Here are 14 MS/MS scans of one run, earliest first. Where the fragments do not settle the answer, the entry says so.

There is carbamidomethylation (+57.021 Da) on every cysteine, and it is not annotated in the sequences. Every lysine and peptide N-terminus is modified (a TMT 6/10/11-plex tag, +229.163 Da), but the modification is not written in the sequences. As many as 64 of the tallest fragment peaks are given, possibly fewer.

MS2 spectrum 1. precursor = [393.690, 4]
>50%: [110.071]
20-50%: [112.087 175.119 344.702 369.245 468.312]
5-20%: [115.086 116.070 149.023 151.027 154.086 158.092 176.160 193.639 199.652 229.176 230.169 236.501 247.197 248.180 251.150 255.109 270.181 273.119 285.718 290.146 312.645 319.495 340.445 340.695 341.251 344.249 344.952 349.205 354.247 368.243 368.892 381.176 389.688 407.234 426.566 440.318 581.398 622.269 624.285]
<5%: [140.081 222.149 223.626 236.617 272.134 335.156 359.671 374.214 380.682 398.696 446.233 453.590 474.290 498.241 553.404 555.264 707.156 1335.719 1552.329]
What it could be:
* RVLHS(+79.97)GS(+79.97)RDR: 99%
Labelled peaks: 175.119 y1 | 290.146 y2 | 223.626 y3(2+) | 193.639 b1(2+) | 368.243 b4(2+) | 158.092 y1-NH3 | 272.134 y2-H2O | 273.119 y2-NH3 | 468.312 b2-NH3 | 581.398 b3-NH3 | 110.071 immonium H | 112.087 immonium R-NH3 | 230.169 whole tag

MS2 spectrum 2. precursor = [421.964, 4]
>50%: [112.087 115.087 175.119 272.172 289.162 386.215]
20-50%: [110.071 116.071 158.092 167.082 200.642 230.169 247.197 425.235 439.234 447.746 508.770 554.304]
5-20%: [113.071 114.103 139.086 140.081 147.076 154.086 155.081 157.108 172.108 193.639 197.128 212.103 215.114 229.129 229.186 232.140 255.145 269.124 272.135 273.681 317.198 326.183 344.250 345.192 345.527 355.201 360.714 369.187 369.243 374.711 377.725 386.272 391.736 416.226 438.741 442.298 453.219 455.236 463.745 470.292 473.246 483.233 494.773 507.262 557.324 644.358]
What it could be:
* RTSSSERVS(+79.97)PGGR: 90%
Labelled peaks: 175.119 y1 | 232.140 y2 | 289.162 y3 | 386.215 y4 | 386.272 b1 | 193.639 b1(2+) | 374.711 b5(2+) | 439.234 b6(2+) | 345.192 b7(3+) | 157.108 y1-H2O | 158.092 y1-NH3 | 215.114 y2-NH3 | 272.135 y3-NH3 | 369.187 y4-NH3 | 455.236 y5-H3PO4 | 554.304 y6-H3PO4 | 463.745 y9-H3PO4(2+) | 507.262 y10-H3PO4(2+) | 470.292 b2-NH3 | 557.324 b3-NH3 | 644.358 b4-NH3 | 508.770 b7-NH3(2+) | 155.081 internal-PG | 212.103 internal-PGG | 112.087 immonium R-NH3 | 230.169 whole tag

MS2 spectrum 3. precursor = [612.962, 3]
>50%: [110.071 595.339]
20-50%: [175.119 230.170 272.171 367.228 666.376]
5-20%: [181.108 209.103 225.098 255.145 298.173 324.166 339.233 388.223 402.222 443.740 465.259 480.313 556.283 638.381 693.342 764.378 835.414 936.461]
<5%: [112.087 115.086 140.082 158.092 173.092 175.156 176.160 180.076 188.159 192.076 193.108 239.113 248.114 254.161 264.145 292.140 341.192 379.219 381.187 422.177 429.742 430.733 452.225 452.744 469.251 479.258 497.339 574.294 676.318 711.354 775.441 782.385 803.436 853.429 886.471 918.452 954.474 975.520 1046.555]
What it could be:
* HLDAHTAAHSQS(+79.97)PR: 99%
Labelled peaks: 175.119 y1 | 272.171 y2 | 367.228 b1 | 480.313 b2 | 595.339 b3 | 298.173 b3(2+) | 666.376 b4 | 803.436 b5 | 402.222 b5(2+) | 452.744 b6(2+) | 975.520 b7 | 1046.555 b8 | 158.092 y1-NH3 | 254.161 y2-H2O | 255.145 y2-NH3 | 341.192 y3-H3PO4 | 469.251 y4-H3PO4 | 556.283 y5-H3PO4 | 693.342 y6-H3PO4 | 764.378 y7-H3PO4 | 835.414 y8-H3PO4 | 936.461 y9-H3PO4 | 886.471 b6-H2O | 443.740 b6-H2O(2+) | 479.258 b7-H2O(2+) | 339.233 a1 | 638.381 a4 | 775.441 a5 | 173.092 internal-TA | 181.108 internal-AH-CO | 209.103 internal-AH | 225.098 internal-HS | 239.113 internal-HT | 381.187 internal-AHTA | 110.071 immonium H | 112.087 immonium R-NH3 | 230.170 whole tag

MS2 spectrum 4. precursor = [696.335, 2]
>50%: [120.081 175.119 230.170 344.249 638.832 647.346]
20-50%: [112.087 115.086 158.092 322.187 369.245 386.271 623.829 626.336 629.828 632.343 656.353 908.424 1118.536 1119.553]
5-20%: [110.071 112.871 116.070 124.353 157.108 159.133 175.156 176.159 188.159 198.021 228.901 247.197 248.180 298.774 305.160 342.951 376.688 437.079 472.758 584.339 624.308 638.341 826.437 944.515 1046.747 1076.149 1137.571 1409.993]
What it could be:
* RSQS(+79.97)SSQFR: 80%
* RS(+79.97)QSSSQFR: 10%
Localization is not certain.
Labelled peaks (best match): 175.119 y1 | 322.187 y2 | 624.308 y5 | 386.271 b1 | 157.108 y1-H2O | 158.092 y1-NH3 | 305.160 y2-NH3 | 908.424 y8-H3PO4 | 584.339 b3-NH3 | 1119.553 b8-H3PO4 | 647.346 parent-H3PO4(2+) | 112.087 immonium R-NH3 | 120.081 immonium F | 230.170 whole tag

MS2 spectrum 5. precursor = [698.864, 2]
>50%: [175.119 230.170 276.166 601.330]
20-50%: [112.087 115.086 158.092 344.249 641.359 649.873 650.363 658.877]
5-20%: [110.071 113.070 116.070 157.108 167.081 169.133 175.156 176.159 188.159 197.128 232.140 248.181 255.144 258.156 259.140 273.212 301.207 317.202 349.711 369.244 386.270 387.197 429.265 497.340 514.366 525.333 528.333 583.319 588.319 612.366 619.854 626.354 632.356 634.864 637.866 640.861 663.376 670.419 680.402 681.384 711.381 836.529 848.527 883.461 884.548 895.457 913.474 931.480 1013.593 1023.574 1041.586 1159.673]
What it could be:
* RGVSS(+79.97)PVETR: 90%
Labelled peaks: 175.119 y1 | 276.166 y2 | 601.330 y5 | 386.270 b1 | 157.108 y1-H2O | 158.092 y1-NH3 | 258.156 y2-H2O | 259.140 y2-NH3 | 387.197 y3-H2O | 583.319 y5-H2O | 913.474 y9-H3PO4 | 525.333 b3-NH3 | 612.366 b4-NH3 | 349.711 b5-H3PO4(2+) | 1023.574 b8-H3PO4 | 514.366 a3 | 649.873 parent-H3PO4(2+) | 112.087 immonium R-NH3 | 230.170 whole tag

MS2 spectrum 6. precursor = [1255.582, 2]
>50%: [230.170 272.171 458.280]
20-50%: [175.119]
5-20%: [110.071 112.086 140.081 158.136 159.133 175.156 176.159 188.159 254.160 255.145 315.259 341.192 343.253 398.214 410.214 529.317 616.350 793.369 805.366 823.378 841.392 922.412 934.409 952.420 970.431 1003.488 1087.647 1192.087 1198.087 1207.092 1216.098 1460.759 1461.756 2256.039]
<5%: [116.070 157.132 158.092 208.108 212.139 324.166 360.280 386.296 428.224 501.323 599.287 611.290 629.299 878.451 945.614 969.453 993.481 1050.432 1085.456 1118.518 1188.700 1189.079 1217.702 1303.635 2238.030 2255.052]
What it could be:
* IDASKNEEDEGHSNSS(+79.97)PR: 98%
Labelled peaks: 175.119 y1 | 272.171 y2 | 343.253 b1 | 458.280 b2 | 529.317 b3 | 616.350 b4 | 1087.647 b6 | 1460.759 b9 | 158.092 y1-NH3 | 254.160 y2-H2O | 255.145 y2-NH3 | 341.192 y3-H3PO4 | 428.224 y4-H3PO4 | 629.299 y6-H3PO4 | 823.378 y8-H3PO4 | 952.420 y9-H3PO4 | 315.259 a1 | 501.323 a3 | 110.071 immonium H | 112.086 immonium R-NH3 | 230.170 whole tag | 1461.756 b9 isotope

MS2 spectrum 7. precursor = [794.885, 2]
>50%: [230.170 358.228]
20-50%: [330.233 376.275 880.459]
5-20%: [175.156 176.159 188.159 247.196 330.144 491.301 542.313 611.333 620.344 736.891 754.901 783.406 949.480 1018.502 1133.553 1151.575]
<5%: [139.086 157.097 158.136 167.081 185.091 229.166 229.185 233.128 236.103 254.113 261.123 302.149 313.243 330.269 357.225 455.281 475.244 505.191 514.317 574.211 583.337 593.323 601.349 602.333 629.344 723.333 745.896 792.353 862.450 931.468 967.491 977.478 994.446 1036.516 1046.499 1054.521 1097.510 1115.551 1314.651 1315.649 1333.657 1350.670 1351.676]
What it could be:
* QPSS(+79.97)PYEDK: 99%
Labelled peaks: 376.275 y1 | 491.301 y2 | 620.344 y3 | 783.406 y4 | 880.459 y5 | 358.228 b1 | 455.281 b2 | 542.313 b3 | 602.333 y3-H2O | 862.450 y5-H2O | 949.480 y6-H3PO4 | 475.244 y6-H3PO4(2+) | 1036.516 y7-H3PO4 | 611.333 b4-H3PO4 | 330.233 a1 | 514.317 a3 | 745.896 parent-H3PO4(2+) | 157.097 internal-PS-CO | 167.081 internal-PS-H2O | 185.091 internal-PS | 233.128 internal-PY-CO | 261.123 internal-PY | 505.191 internal-PYED | 230.170 whole tag

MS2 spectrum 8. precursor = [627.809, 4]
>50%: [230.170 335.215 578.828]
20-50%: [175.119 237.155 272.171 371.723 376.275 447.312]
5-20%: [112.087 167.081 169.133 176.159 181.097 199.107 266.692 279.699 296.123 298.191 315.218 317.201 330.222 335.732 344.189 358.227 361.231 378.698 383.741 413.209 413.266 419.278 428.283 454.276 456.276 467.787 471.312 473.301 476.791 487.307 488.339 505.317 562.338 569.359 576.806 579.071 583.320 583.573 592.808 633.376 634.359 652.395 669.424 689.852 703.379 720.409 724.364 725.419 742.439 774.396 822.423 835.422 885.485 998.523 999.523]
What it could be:
* RSRLT(+79.97)PVS(+79.97)PESSSTEEK: 65%
* RSRLT(+79.97)PVSPES(+79.97)SSTEEK: 5%
* none of these: 30%
Localization is not certain.
Labelled peaks (best match): 376.275 y1 | 505.317 y2 | 634.359 y3 | 473.301 b2 | 237.155 b2(2+) | 487.307 y2-H2O | 456.276 b2-NH3 | 413.266 b5-H3PO4(2+) | 112.087 immonium R-NH3 | 230.170 whole tag

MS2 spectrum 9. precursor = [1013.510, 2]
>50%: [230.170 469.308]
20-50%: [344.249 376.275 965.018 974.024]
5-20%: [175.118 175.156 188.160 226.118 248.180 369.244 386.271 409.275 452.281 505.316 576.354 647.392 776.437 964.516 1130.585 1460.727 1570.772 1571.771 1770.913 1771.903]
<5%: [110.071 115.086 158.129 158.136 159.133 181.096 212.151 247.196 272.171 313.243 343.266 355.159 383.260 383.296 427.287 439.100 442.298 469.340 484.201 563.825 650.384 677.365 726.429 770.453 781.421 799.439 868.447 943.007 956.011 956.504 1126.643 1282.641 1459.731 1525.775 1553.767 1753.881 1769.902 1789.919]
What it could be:
* RT(+79.97)PTMPQEEAAEK: 95%
Labelled peaks: 376.275 y1 | 505.316 y2 | 576.354 y3 | 647.392 y4 | 776.437 y5 | 1130.585 y8 | 1459.731 y11 | 386.271 b1 | 469.308 b2-H3PO4 | 964.516 parent-H3PO4(2+) | 355.159 internal-PQE | 484.201 internal-PQEE | 230.170 whole tag

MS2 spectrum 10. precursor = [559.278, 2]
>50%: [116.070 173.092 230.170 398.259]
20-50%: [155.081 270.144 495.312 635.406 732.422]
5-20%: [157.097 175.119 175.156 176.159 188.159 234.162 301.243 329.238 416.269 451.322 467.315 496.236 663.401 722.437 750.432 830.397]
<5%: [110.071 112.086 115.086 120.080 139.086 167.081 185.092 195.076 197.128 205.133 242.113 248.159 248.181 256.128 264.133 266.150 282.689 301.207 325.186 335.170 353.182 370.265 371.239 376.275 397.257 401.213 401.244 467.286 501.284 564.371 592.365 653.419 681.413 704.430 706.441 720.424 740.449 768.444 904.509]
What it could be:
* VS(+79.97)PPASPGP: 98%
Labelled peaks: 116.070 y1 | 173.092 y2 | 270.144 y3 | 329.238 b1 | 496.236 b2 | 155.081 y2-H2O | 398.259 b2-H3PO4 | 495.312 b3-H3PO4 | 592.365 b4-H3PO4 | 663.401 b5-H3PO4 | 750.432 b6-H3PO4 | 830.397 b6-H2O | 904.509 b8-H3PO4 | 301.243 a1 | 157.097 internal-SP-CO | 167.081 internal-SP-H2O | 185.092 internal-SP | 242.113 internal-SPG | 256.128 internal-PAS | 266.150 internal-PPA | 353.182 internal-PPAS | 230.170 whole tag

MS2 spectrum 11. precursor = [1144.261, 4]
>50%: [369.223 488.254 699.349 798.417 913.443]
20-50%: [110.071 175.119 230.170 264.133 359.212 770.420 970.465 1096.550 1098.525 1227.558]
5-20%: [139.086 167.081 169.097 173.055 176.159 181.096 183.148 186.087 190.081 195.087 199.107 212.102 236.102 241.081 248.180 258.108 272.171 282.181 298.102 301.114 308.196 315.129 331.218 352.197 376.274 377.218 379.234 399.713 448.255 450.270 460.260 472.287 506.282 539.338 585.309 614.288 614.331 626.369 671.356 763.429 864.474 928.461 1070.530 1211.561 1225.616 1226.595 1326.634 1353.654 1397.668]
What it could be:
* EEPNVDGQEVAPSS(+79.97)PPLAAQS(+79.97)PEGNHGHQEPASTSFHPPR: 55%
* EEPNVDGQEVAPS(+79.97)S(+79.97)PPLAAQSPEGNHGHQEPASTSFHPPR: 20%
* EEPNVDGQEVAPS(+79.97)SPPLAAQS(+79.97)PEGNHGHQEPASTSFHPPR: 15%
Localization is not certain.
Labelled peaks (best match): 175.119 y1 | 272.171 y2 | 369.223 y3 | 506.282 y4 | 928.461 y8 | 1096.550 y10 | 1353.654 y12 | 359.212 b1 | 488.254 b2 | 585.309 b3 | 699.349 b4 | 798.417 b5 | 913.443 b6 | 970.465 b7 | 1098.525 b8 | 1227.558 b9 | 1326.634 b10 | 1397.668 b11 | 352.197 y3-NH3 | 331.218 a1 | 460.260 a2 | 671.356 a4 | 770.420 a5 | 1070.530 a8 | 169.097 internal-AP | 173.055 internal-DG | 186.087 internal-GQ | 195.087 internal-HG | 212.102 internal-PN | 258.108 internal-QE | 282.181 internal-PLA | 301.114 internal-DGQ | 308.196 internal-PPL | 315.129 internal-GQE | 379.234 internal-PPLA | 450.270 internal-PPLAA | 110.071 immonium H | 230.170 whole tag

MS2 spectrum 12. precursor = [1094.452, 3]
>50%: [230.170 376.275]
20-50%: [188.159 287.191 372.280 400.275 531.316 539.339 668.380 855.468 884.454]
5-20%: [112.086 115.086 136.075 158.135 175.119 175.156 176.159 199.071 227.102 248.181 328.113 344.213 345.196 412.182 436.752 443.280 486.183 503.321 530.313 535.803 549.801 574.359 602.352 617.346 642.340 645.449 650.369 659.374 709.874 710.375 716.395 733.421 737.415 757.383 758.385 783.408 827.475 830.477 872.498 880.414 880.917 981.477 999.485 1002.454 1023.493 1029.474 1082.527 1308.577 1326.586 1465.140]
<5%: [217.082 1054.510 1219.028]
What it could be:
* GLMAGGRPEGQYS(+79.97)EDEDT(+79.97)DTDEYK: 90%
Labelled peaks: 376.275 y1 | 539.339 y2 | 668.380 y3 | 783.408 y4 | 884.454 y5 | 999.485 y6 | 287.191 b1 | 400.275 b2 | 531.316 b3 | 602.352 b4 | 659.374 b5 | 716.395 b6 | 872.498 b7 | 436.752 b7(2+) | 549.801 b9(2+) | 642.340 b11(2+) | 650.369 y3-H2O | 981.477 y6-H2O | 1082.527 y7-H3PO4 | 1326.586 y9-H3PO4 | 855.468 b7-NH3 | 758.385 b13-H3PO4(2+) | 880.414 b15-H3PO4(2+) | 1002.454 b17-H3PO4(2+) | 372.280 a2 | 503.321 a3 | 574.359 a4 | 199.071 internal-DT-H2O | 217.082 internal-DT | 227.102 internal-PE | 412.182 internal-PEGQ | 112.086 immonium R-NH3 | 136.075 immonium Y | 230.170 whole tag | 880.917 b15-H3PO4(2+) isotope

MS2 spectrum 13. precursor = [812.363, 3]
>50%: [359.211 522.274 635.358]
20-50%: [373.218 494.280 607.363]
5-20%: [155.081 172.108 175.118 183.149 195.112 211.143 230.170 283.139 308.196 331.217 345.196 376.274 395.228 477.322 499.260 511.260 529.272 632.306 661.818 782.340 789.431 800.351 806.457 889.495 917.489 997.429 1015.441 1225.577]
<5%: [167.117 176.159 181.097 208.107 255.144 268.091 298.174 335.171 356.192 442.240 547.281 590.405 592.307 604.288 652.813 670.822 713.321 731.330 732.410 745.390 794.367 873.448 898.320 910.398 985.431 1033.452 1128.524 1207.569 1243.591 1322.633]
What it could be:
* EYIPGQPPLSQS(+79.97)SDSS(+79.97)PTR: 70%
* EYIPGQPPLS(+79.97)QSSDSS(+79.97)PTR: 15%
* EYIPGQPPLSQS(+79.97)S(+79.97)DSSPTR: 5%
Localization is not certain.
Labelled peaks (best match): 175.118 y1 | 373.218 y3 | 359.211 b1 | 522.274 b2 | 635.358 b3 | 732.410 b4 | 789.431 b5 | 917.489 b6 | 356.192 y3-NH3 | 442.240 y4-H3PO4 | 529.272 y5-H3PO4 | 731.330 y7-H3PO4 | 898.320 y8-H3PO4 | 331.217 a1 | 494.280 a2 | 607.363 a3 | 889.495 a6 | 155.081 internal-PG | 167.117 internal-PP-CO | 183.149 internal-IP-CO | 195.112 internal-PP | 211.143 internal-IP | 283.139 internal-PGQ | 298.174 internal-PLS | 308.196 internal-PPL | 395.228 internal-PPLS | 230.170 whole tag

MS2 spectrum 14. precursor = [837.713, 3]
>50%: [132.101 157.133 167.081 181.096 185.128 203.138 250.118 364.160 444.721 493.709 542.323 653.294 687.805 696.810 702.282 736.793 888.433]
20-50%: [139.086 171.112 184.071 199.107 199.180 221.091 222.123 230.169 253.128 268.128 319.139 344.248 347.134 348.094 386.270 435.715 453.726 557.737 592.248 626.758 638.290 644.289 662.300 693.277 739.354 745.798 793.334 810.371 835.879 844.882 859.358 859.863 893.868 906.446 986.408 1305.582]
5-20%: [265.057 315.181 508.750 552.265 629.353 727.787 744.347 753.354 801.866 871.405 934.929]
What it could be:
* RSS(+79.97)SSGDQSSDSLNS(+79.97)PTLLAL: 40%
* RSSS(+79.97)SGDQSSDSLNS(+79.97)PTLLAL: 25%
* RS(+79.97)SSSGDQSSDSLNS(+79.97)PTLLAL: 20%
* RSSSS(+79.97)GDQSSDSLNS(+79.97)PTLLAL: 5%
Localization is not certain.
Labelled peaks (best match): 132.101 y1 | 203.138 y2 | 386.270 b1 | 986.408 b7 | 493.709 b7(2+) | 557.737 b8(2+) | 702.282 b11(2+) | 745.798 b12(2+) | 859.358 b14(2+) | 185.128 y2-H2O | 542.323 b3-H3PO4 | 629.353 b4-H3PO4 | 315.181 b4-H3PO4(2+) | 888.433 b7-H3PO4 | 444.721 b7-H3PO4(2+) | 508.750 b8-H3PO4(2+) | 552.265 b9-H3PO4(2+) | 592.248 b9-H2O(2+) | 1305.582 b11-H3PO4 | 653.294 b11-H3PO4(2+) | 693.277 b11-H2O(2+) | 696.810 b12-H3PO4(2+) | 736.793 b12-H2O(2+) | 753.354 b13-H3PO4(2+) | 793.334 b13-H2O(2+) | 810.371 b14-H3PO4(2+) | 893.868 b15-H3PO4(2+) | 171.112 internal-PT-CO | 181.096 internal-PT-H2O | 199.107 internal-PT | 265.057 internal-S(+79.97)P | 230.169 whole tag | 859.863 b14(2+) isotope

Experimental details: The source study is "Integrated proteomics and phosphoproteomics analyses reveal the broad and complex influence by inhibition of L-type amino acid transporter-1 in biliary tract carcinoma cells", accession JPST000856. This sample is of Homo sapiens origin. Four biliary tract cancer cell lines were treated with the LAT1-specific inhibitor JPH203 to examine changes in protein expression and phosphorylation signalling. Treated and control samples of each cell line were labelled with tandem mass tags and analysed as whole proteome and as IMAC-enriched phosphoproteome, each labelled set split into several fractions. Recorded for this sample: strain: KKU-100; material: biliary tract cancer cells; extract: IMAC phosphopeptide enrichment. The proteins had been digested by trypsin. Source instrument: Q Exactive.